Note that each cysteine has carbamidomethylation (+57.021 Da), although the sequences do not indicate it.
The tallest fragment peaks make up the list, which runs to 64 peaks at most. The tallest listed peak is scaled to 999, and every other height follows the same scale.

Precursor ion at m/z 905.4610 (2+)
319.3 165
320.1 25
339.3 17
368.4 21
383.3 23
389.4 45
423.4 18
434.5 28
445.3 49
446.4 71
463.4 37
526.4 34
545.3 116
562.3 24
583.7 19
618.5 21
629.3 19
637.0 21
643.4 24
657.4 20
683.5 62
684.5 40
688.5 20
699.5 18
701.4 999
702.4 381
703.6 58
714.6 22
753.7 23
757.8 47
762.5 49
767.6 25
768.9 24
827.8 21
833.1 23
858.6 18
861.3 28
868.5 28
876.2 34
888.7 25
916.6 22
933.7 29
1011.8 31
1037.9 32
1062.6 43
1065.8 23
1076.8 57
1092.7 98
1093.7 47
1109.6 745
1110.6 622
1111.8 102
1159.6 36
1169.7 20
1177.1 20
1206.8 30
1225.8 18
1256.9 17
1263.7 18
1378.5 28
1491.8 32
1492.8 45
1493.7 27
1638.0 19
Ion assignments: 319.3 -> y3 +GSR, 701.4 -> y7, 1109.6 -> b12, 1206.8 -> b13 +P, 1263.7 -> b14 +G, 1491.8 -> b16 +LN[+0.9840], 683.5 -> y7-H2O, 463.4 -> b5-H2O, 1092.7 -> b12-NH3, 702.4 -> y7+i, 1093.7 -> b12-NH3+i, 1110.6 -> b12+i
Rank 1: RGPIGLAGQSGDPGLN[+0.9840]GSR 0.60

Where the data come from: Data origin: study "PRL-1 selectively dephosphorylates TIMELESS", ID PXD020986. Organism of origin: Drosophila melanogaster. Proteins were proteolysed with trypsin. MS2 spectra: CID, acquired on LTQ Orbitrap Elite. Fragment masses are of low resolution, good to about 0.5 m/z.